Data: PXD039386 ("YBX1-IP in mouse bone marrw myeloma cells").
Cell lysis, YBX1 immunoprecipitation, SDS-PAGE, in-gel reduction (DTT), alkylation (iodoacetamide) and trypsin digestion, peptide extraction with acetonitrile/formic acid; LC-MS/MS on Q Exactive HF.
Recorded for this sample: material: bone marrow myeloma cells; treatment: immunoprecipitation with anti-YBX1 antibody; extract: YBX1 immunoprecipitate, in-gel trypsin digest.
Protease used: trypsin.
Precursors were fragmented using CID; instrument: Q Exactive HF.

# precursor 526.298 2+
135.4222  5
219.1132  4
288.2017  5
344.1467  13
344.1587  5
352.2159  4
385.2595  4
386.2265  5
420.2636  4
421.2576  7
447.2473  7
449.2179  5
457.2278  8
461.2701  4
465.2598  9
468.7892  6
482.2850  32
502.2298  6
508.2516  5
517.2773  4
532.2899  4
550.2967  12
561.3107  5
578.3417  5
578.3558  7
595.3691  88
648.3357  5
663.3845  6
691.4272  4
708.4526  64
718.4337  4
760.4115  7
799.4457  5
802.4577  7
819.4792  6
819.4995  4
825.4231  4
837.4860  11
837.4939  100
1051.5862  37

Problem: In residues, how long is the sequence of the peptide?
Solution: Length: 8 residues.

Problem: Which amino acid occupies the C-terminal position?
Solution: Arginine (R)

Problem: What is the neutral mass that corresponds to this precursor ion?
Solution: The m/z less the proton mass (1.00728), all multiplied by 2, is 1050.581 Da.

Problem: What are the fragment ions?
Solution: {"y2": 288.2017, "y3": 482.2850, "y4": 595.3691, "y5": 708.4526, "y6": 837.4939, "y7++": 468.7892, "b3": 344.1467, "b4": 457.2278, "y3-NH3": 465.2598, "y4-NH3": 578.3417, "y5-NH3": 691.4272, "y6-H2O": 819.4792, "precursor": 1051.5862, "internal ILH(cam)": 421.2576, "internal EILH(cam)": 550.2967}

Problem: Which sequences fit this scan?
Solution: DVEILH(cam)LR
P(correct): 90%

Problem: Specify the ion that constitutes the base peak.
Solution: The identity of the m/z 837.4939 peak is y6: the last 6 residues (EILHLR), charge 1+.

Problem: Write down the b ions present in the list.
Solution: b3 and b4.

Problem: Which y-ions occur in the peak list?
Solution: y2, y3, y4, y5, y6 and y7.